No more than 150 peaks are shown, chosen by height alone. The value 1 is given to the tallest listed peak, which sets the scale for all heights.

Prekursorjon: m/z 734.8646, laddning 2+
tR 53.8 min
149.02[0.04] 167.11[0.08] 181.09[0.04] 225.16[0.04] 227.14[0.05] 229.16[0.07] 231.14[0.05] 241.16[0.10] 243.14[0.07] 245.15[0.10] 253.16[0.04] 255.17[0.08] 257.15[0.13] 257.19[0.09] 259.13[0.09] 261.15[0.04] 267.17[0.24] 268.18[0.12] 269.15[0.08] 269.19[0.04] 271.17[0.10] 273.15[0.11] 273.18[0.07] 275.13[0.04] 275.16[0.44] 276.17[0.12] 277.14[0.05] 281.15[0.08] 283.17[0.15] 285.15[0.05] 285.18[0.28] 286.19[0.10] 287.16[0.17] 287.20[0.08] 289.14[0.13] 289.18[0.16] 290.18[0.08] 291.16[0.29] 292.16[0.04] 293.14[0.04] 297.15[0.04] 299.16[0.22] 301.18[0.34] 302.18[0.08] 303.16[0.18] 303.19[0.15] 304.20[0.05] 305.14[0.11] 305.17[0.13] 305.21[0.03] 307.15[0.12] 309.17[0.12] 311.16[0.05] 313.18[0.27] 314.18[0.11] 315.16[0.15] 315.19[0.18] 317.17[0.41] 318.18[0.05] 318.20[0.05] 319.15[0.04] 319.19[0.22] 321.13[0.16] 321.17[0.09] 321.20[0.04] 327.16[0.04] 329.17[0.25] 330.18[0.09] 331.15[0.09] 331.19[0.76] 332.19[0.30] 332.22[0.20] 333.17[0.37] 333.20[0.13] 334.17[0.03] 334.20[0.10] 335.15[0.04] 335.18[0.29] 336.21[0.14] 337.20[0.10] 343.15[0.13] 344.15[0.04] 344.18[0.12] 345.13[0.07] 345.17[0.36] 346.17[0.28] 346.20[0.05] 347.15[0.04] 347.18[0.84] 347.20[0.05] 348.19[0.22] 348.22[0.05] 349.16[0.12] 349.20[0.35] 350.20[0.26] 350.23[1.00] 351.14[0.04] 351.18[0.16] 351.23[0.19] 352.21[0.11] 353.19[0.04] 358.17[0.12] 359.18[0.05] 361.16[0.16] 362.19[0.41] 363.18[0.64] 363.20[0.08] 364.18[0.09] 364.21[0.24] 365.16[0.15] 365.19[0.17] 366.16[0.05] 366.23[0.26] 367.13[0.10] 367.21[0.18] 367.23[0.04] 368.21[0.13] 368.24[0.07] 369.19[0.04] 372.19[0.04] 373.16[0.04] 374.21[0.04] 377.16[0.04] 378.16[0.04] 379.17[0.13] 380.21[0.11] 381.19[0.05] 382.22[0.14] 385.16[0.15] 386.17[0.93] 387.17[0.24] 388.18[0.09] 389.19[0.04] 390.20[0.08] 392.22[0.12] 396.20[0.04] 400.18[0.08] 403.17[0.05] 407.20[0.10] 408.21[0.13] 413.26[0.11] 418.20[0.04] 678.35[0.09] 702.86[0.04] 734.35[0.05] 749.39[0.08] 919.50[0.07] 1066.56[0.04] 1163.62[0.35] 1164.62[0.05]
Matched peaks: 678.35 y6+, 749.39 y7+, 919.50 y9+, 1066.56 y10+, 1163.62 y11+, 1164.62 y11+ iso1
Top hit: SSMPFGIAPTGFTR
Certainty: fairly high
Precursor error: -2.3 ppm
Cleavages seen: 5 of 13
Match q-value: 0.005

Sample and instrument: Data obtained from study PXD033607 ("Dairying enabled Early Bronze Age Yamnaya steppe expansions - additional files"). Recorded for this sample: organism: Homo sapiens; material: dental calculus. Protease for the digest: trypsin. Peptides were fragmented with HCD and the spectra were recorded on Q Exactive HF.